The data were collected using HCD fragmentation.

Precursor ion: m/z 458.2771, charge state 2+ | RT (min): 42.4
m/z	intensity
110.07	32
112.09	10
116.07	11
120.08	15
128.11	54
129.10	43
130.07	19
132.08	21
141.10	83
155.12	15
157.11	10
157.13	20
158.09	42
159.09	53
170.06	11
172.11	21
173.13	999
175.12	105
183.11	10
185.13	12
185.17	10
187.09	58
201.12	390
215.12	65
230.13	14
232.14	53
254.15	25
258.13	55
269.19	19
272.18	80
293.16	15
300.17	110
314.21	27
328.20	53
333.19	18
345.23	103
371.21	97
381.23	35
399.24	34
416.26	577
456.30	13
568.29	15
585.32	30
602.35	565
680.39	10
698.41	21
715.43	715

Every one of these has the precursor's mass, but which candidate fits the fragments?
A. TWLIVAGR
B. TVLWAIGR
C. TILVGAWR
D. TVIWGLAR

B, namely TVLWAIGR. Compare the matched b and y ions: 2 for A, 8 for B, 1 for C and 6 for D.

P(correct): 0.99
Peak assignments: y1 +R 175.12, y2 +G 232.14, y3 +I 345.23, y4 +A 416.26, y5 +W 602.35, y6 +L 715.43, b2 +TV 201.12, b3 +L 314.21, y1-H2O 157.11, y1-NH3 158.09, y2-NH3 215.12, y3-NH3 328.20, y4-NH3 399.24, y5-NH3 585.32, y5-NH3++ 293.16, y6-NH3 698.41, b2-H2O 183.11, a2 173.13, AI-CO internal 157.13, AI internal 185.13, WA-CO internal 230.13, WA internal 258.13, LW-CO internal 272.18, LW internal 300.17, LWA internal 371.21, Imm-R-NH3 112.09, Imm-W 159.09